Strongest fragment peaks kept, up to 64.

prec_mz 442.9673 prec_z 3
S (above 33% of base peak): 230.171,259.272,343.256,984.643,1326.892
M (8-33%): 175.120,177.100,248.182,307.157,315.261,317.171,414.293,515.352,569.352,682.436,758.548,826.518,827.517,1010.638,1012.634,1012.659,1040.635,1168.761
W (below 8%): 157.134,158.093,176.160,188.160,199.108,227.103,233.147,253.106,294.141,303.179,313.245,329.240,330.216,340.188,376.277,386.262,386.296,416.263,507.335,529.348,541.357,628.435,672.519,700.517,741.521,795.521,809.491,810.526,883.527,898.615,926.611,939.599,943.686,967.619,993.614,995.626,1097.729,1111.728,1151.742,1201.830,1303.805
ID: (tmt)-IPELLK(tmt)R
Confidence: 0.99
Mods: a TMT 6/10/11-plex tag on the N-terminus and a TMT 6/10/11-plex tag on K6 | Chemical formula: C56[13C]8H113N13[15N]2O14 | Calculated mass: 1325.8801 Da | Bond coverage: 5 of 6 | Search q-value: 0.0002 | Source protein: Recombination protein RecR (recR, P24277) | Location: 124-130 | Species: Bacillus subtilis | Precursor neutral mass: 1325.880 Da
Fragment ions: y6 = 984.64; tag ion = 230.17; precursor = 1326.89; b1 = 343.26; a1 = 315.26; b3 = 569.35; y4 = 758.55; y1 = 175.12; y2-NH3 = 515.35; b4 = 682.44; y6-NH3 = 967.62; y3-NH3 = 628.44; int PEL = 340.19; a3 = 541.36; y1-NH3 = 158.09; b5 = 795.52; y4-NH3 = 741.52

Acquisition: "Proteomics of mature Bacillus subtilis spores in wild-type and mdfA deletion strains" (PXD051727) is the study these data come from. The sample was prepared from Bacillus subtilis PY79. Sample details: strain: PY79; material: mature spores; extract: high pH reversed-phase peptide fraction; fraction: 7. The peptides result from digestion with trypsin. The instrument used was Orbitrap Fusion.